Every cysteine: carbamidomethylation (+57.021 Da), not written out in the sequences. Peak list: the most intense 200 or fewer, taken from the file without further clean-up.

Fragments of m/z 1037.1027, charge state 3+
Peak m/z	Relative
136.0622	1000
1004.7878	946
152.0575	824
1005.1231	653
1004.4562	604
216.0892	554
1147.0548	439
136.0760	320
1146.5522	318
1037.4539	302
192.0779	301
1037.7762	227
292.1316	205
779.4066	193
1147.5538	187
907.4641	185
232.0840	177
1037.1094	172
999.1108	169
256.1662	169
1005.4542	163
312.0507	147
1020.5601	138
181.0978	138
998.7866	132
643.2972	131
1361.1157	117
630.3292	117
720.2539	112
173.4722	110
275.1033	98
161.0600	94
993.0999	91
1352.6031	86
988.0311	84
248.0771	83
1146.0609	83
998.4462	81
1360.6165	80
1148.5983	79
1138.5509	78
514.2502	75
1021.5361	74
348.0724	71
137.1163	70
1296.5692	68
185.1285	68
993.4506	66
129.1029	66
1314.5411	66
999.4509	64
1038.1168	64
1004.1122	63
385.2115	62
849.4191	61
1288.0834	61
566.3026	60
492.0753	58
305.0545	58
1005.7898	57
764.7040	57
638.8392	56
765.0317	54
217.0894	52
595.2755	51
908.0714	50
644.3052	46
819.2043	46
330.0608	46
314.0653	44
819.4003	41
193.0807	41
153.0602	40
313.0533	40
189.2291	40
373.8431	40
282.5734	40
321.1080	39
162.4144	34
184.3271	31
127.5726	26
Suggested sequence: YQEDS(+79.97)DPER(+10.01)SDYEEQQLQK(+8.01)EEEAR(+10.01) [very strong, 98%]
Modifications: phosphorylation on S5, a heavy SILAC label on R9, a heavy SILAC label on K19 and a heavy SILAC label on R24
Mass error: +1.1 ppm
Protein: RNA demethylase ALKBH5 (ALKBH5, Q6P6C2)
Protein positions: 60-83
Species: Homo sapiens
Residues whose order the peaks leave open: Y1-Q2, E3-D6, P7-D11, Y12-E14
Fragment annotation: 136.0760 Imm-Y, 185.1285 y1, 256.1662 y2, 275.1033 b2-17, 292.1316 b2, 385.2115 y3, 514.2502 y4, 566.3026 y9-17^2+, 595.2755 int PER(+10.01)SD, 630.3292 y10-17^2+, 638.8392 y10^2+, 643.2972 y5, 644.3052 y5 M+1, 720.2539 b6-98, 779.4066 y6, 849.4191 y13^2+, 907.4641 y7, 1004.4562 precursor-98^3+, 1004.7878 precursor-98^3+ M+1, 1005.1231 precursor-98^3+ M+2, 1005.4542 precursor-98^3+ M+3, 1020.5601 y8, 1037.1094 precursor^3+, 1037.4539 precursor^3+ M+1, 1037.7762 precursor^3+ M+2, 1038.1168 precursor^3+ M+3, 1146.5522 y18^2+, 1147.0548 y18^2+ M+1, 1147.5538 y18^2+ M+2, 1148.5983 y9, 1314.5411 b11-98, 1360.6165 y22-98^2+, 1361.1157 y22-98^2+ M+1

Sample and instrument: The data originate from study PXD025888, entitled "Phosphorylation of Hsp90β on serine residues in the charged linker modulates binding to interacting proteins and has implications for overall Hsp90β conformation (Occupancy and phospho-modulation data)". The sample analysed here came from Homo sapiens. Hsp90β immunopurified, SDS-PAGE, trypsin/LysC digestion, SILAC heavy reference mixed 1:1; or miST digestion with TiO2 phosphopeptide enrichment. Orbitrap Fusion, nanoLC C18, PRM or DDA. Data acquired on Orbitrap Fusion.